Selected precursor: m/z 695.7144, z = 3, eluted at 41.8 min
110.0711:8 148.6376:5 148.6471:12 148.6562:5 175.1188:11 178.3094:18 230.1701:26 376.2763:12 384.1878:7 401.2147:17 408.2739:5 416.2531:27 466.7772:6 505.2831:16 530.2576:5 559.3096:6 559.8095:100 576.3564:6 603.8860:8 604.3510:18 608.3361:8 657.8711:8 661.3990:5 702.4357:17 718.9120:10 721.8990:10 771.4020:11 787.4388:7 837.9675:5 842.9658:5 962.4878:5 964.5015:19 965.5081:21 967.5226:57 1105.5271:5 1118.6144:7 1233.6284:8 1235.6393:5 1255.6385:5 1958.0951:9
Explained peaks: y1 175.12; tag ion 230.17; y3-NH3 384.19; y3 401.21; b3²⁺ 416.25; b4²⁺ 466.78; y4 530.26; b6²⁺ 559.81; b7²⁺ 608.34; b8²⁺ 657.87; b9²⁺ 721.90; y6 771.40; b11²⁺ 842.97; y8 967.52; b6 1118.61
Peptide call: (+229.16)-EK(+229.16)DTADPVQIEPER
Confidence: near certain
Could also be: none close
Calculated monoisotopic mass: 2084.1155 Da
Mass error: +2.8 ppm
Bonds covered: 9 of 13
Measured neutral mass: 2084.121 Da
Order taken from the database: E1-D3, A5-D6, P12-E13

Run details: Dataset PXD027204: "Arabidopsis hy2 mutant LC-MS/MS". This one is from Arabidopsis thaliana. Conditions of this sample: strain: Col-4; material: seedlings; genotype: wild type; medium: half-strength Murashige and Skoog, 1% sucrose, agar; fraction: 5. Protein cleavage by trypsin. Mass spectrometer: Orbitrap Fusion Lumos. Fragmentation method: HCD.